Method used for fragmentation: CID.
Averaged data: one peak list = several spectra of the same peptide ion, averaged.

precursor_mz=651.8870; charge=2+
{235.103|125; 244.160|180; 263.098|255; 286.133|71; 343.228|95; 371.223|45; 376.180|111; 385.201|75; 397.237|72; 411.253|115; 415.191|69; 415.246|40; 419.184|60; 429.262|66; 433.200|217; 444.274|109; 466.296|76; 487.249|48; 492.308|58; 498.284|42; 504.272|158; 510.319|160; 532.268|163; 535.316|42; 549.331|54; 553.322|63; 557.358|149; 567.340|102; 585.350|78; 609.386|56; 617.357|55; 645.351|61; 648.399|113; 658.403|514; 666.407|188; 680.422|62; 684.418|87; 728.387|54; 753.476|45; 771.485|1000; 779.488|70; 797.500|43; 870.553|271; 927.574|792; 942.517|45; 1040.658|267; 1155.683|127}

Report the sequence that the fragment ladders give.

With a charge of 2+, the precursor at m/z 651.8870 amounts to 1301.759 Da as a neutral molecule.

y series read C-terminus first; origin at water plus a proton (19.018):
y2 244.160: +225.142 = a gap (could be K + P, in either order)
y3 343.228: +99.068 = V
y4 444.274: +101.046 = T
y5 557.358: +113.084 = L/I
y6 658.403: +101.045 = T
y7 771.485: +113.082 = L/I
y8 870.553: +99.068 = V
y9 927.574: +57.021 = G
y10 1040.658: +113.084 = L/I
y11 1155.683: +115.025 = D
From the final y ion to the whole peptide (MH+): 147.08 = F

We read the b series from the N-terminus, starting from a proton (1.007):
b2 263.098: +262.091 = a gap (could be D + F, or M + M, in either order)
b3 376.180: +113.082 = L/I
b4 433.200: +57.020 = G
b5 532.268: +99.068 = V
b6 645.351: +113.083 = L/I

From these steps alone: FDLGVLTLTV<225.142>. I and L are not distinguished.

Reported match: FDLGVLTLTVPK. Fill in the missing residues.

PK weighs 225.148, for the gap of 225.142.
Whole peptide: calculated 1301.759 Da, measured 1301.759.

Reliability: 99%
Peaks accounted for: 244.160 y(2); 343.228 y(3); 444.274 y(4); 557.358 y(5); 658.403 y(6); 771.485 y(7); 870.553 y(8); 927.574 y(9); 1040.658 y(10); 1155.683 y(11); 263.098 b(2); 376.180 b(3); 433.200 b(4); 532.268 b(5); 645.351 b(6); 753.476 y(7)-H2O; 415.191 b(4)-H2O; 728.387 b(7)-H2O; 942.517 b(9)-H2O; 235.103 a(2); 504.272 a(5); 617.357 a(6); 286.133 DLG internal; 371.223 GVLT internal; 385.201 DLGV internal; 411.253 LTVP internal; 415.246 TLTV internal; 429.262 LTLT internal